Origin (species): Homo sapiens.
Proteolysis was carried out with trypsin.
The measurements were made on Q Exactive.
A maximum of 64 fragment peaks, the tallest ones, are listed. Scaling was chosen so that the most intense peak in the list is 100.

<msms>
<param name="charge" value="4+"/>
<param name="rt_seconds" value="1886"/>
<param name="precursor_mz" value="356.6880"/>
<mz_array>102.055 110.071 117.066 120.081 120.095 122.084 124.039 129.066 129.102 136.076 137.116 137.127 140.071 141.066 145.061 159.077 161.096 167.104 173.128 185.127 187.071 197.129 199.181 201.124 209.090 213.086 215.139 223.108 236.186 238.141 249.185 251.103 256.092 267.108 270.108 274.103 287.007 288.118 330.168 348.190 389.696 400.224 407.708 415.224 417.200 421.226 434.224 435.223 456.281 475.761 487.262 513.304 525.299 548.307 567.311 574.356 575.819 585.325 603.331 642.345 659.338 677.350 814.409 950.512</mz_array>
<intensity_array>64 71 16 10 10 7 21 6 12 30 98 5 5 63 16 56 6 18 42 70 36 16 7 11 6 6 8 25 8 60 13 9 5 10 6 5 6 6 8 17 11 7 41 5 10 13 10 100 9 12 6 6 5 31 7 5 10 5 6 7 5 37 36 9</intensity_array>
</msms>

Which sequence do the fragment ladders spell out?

Since the precursor at m/z 356.6880 has charge 4+, its neutral mass is 1422.723 Da.

In the y series, reading runs from the C-terminus and begins at water plus a proton (19.018):
y1 185.127: +166.109 = R(+10.01)
y2 348.190: +163.063 = Y
y3 435.223: +87.033 = S
y4 548.307: +113.084 = L/I
y5 677.350: +129.043 = E
y6 814.409: +137.059 = H
y7 950.512: +136.103 = K(+8.01)
Beyond the last y ion, up to the whole peptide (MH+): 473.22 = a gap, not read here

Beginning at a proton (1.007), read the b ions from the N-terminus:
b2 145.061: +144.054 = a gap, perhaps G + S
b3 274.103: +129.042 = E

The complement of y 950.512 lies 200.12 from b 274.103: a gap, perhaps L/I + S, or T + V

Result: {144.054}E{200.12}K(+8)HELSYR(+10), incomplete where a mass is shown. I and L are not distinguished.

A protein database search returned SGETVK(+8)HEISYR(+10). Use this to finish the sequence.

144.054: SG, 144.053 by calculation
200.12: TV, 200.116 by calculation
The whole peptide comes to 1422.722 Da, against 1422.723 measured.

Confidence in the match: 99%
Interpreted peaks: imm. E at 102.055, imm. H at 110.071, a2 at 117.066, imm. Y at 136.076, b2 at 145.061, GE-CO internal at 159.077, TV-CO internal at 173.128, y1 at 185.127, GE internal at 187.071, TV internal at 201.124, SY-CO internal at 223.108, VK(+8) internal at 236.186, SY internal at 251.103, b3-H2O at 256.092, HE internal at 267.108, GET-H2O internal at 270.108, b3 at 274.103, GET internal at 288.118, ETV internal at 330.168, y2 at 348.190, y6^2 at 407.708, y3 at 435.223, y7^2 at 475.761, y8^2 at 525.299, y4 at 548.307, y9-NH3^2 at 567.311, y9^2 at 575.819, y5-H2O at 659.338, y5 at 677.350, y6 at 814.409, y7 at 950.512